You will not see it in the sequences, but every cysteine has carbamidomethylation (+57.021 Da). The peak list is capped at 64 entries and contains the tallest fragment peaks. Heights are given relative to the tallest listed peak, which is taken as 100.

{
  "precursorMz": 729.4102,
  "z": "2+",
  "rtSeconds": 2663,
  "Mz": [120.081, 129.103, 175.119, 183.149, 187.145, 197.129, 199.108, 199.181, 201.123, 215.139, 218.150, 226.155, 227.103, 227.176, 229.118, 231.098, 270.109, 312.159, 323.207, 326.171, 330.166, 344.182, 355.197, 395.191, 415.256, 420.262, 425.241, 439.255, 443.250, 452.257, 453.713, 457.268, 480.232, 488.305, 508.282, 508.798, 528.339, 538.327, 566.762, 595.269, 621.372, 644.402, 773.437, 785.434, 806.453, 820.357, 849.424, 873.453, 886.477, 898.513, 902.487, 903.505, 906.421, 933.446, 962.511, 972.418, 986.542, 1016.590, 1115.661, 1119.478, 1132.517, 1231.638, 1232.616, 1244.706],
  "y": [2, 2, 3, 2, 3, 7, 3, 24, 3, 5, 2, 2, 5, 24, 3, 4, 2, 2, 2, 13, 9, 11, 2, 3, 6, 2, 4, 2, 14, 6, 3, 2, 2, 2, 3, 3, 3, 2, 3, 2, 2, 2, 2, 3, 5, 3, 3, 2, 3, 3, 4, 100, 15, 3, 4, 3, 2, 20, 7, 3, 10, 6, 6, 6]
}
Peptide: ILTDIEEGVLIDK
Estimated probability: 99%
Theoretical neutral mass: 1456.8025 Da
Intensity explained: 26%
Precursor neutral mass: 1456.806 Da
Annotation:
129.103  y1-H2O
199.181  a2
227.176  b2
330.166  int(LTD)
415.256  a4
425.241  b4-H2O
443.250  b4
488.305  y4
508.282  y9++
538.327  b5-H2O
644.402  y6
773.437  y7
902.487  y8
1231.638  y11

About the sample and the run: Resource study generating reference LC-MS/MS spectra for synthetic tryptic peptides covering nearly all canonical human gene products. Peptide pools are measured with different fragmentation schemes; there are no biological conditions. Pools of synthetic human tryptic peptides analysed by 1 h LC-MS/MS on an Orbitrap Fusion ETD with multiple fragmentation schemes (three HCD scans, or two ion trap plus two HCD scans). Sample conditions: run type: standard. Fragment ions were generated by HCD. The sample consists of synthetic peptides.